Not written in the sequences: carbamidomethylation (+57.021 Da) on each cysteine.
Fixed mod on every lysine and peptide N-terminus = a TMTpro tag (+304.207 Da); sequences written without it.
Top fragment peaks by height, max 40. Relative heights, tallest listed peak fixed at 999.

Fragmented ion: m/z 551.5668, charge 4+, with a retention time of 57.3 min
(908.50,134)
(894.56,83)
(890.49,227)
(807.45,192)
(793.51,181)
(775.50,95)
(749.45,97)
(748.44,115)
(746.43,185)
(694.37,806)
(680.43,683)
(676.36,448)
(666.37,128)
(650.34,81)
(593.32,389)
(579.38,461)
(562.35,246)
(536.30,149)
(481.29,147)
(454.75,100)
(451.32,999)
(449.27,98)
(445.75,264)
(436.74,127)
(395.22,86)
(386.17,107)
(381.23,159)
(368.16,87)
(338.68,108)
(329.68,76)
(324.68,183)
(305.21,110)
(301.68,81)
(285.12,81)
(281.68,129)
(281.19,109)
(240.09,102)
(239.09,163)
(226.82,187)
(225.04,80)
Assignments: 451.32 -> y1 +K | 579.38 -> y2 +Q | 680.43 -> y3 +T | 793.51 -> y4 +L | 894.56 -> y5 +T | 449.27 -> b2 +SG | 536.30 -> b3 +S | 593.32 -> b4 +G | 694.37 -> b5 +T | 807.45 -> b6 +L | 908.50 -> b7 +T | 562.35 -> y2-NH3 | 281.68 -> y2-NH3^2+ | 775.50 -> y4-H2O | 746.43 -> y11-H2O^2+ | 676.36 -> b5-H2O | 890.49 -> b7-H2O | 666.37 -> a5 | 305.21 -> whole tag
Best hit: SGSGTLTVSNTTLTQK
Certainty: near certain
Elemental formula: C81[13C]14H165N21[15N]4O33 | Monoisotopic mass: 2202.2353 Da | Error: +1.3 ppm | Stretches of unproven order: S1-G2, V8-T11

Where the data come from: Proteins were cut into peptides with trypsin. Instrument: Orbitrap Fusion Lumos.